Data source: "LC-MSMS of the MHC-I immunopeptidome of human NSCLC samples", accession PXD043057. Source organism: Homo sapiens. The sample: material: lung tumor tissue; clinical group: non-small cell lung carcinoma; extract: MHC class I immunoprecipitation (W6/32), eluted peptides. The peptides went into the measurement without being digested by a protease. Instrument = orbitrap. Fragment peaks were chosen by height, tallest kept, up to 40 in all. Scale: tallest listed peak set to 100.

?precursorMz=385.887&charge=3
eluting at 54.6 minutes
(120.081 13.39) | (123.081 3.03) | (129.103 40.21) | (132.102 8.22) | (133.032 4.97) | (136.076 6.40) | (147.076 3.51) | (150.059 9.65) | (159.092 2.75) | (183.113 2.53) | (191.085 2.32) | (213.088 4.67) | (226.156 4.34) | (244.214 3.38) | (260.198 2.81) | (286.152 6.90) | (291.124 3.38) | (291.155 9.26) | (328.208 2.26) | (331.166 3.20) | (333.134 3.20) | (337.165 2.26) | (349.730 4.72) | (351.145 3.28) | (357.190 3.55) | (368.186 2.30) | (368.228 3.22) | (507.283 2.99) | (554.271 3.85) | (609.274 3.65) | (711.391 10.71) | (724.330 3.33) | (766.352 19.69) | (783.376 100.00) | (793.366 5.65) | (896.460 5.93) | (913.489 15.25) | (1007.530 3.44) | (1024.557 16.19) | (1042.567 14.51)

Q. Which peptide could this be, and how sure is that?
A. REERPDIKL (99%)

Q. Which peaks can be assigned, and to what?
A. 132.102 (y(1)), 260.198 (y(2)), 286.152 (b(2)), 783.376 (b(6)), 896.460 (b(7)), 1024.557 (b(8)), 554.271 (b(4)-NH3), 766.352 (b(6)-NH3), 1007.530 (b(8)-NH3), 213.088 (internal PD)

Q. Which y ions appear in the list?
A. y1 and y2.

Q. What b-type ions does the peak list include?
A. b2, b6, b7 and b8.

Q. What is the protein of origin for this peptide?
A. Nuclear body protein SP140-like protein (SP140L, Q9H930), residues 162 to 170.